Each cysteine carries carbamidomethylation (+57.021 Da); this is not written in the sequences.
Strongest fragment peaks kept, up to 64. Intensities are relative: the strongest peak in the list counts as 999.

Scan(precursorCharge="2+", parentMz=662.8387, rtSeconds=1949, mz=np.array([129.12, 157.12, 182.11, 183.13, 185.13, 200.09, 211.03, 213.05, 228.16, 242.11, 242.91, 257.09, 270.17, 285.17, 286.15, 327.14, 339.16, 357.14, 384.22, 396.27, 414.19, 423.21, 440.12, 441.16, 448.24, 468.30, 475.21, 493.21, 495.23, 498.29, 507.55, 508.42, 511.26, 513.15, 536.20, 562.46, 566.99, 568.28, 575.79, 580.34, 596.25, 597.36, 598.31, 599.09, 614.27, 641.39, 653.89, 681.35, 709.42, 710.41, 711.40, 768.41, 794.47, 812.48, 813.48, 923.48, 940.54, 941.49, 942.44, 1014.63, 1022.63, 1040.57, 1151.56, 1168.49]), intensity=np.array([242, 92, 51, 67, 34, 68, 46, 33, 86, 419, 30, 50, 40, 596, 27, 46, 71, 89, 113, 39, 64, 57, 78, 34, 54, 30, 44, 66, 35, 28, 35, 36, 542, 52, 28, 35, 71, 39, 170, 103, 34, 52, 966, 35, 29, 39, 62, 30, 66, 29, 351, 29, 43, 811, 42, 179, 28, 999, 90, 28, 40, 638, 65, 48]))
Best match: GVQVETISPGDGR(+10) 0.99
PTMs: a heavy SILAC label on R13 | Elemental formula: C48[13C]6H91N13[15N]4O21 | Calculated monoisotopic mass: 1323.6658 Da | Mass error: -2.2 ppm | Intensity explained: 85% | Protein match: Peptidyl-prolyl cis-trans isomerase FKBP1A (FKBP1A, P62942) | Protein positions: 2-14 | Protein's organism: Homo sapiens | Observed mass: 1323.663 Da | Residues the ladder does not order: G1-V2
Peak assignments: 129.12 a2, 157.12 b2, 185.13 y1, 242.11 y2, 257.09 a3, 285.17 b3, 339.16 y3-H2O, 357.14 y3, 384.22 b4, 396.27 y4-H2O, 414.19 y4, 493.21 y5-H2O, 495.23 b5-H2O, 511.26 y5, 513.15 b5, 575.79 y11-H2O++, 580.34 y6-H2O, 596.25 b6-H2O, 597.36 b6-NH3, 598.31 y6, 614.27 b6, 653.89 precursor-H2O++, 709.42 b7-H2O, 711.40 y7, 794.47 y8-H2O, 812.48 y8, 813.48 y8 iso1, 923.48 y9-H2O, 940.54 a10, 941.49 y9, 942.44 y9 iso1, 1022.63 y10-H2O, 1040.57 y10, 1151.56 y11-NH3

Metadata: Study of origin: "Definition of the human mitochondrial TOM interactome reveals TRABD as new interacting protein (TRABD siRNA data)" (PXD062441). Species of origin: Homo sapiens. Conditions of this sample: strain: HEK293 Flp-In T-REx; material: whole cell lysate; medium: SILAC DMEM high glucose with 10% dialyzed FBS; time: 72 h after siRNA transfection; silac mix: TRABD siRNA versus non-targeting siRNA. The digest was prepared with trypsin. MS/MS on Orbitrap Ascend, fragmentation by HCD. Fragment m/z values are accurate only to about 0.5.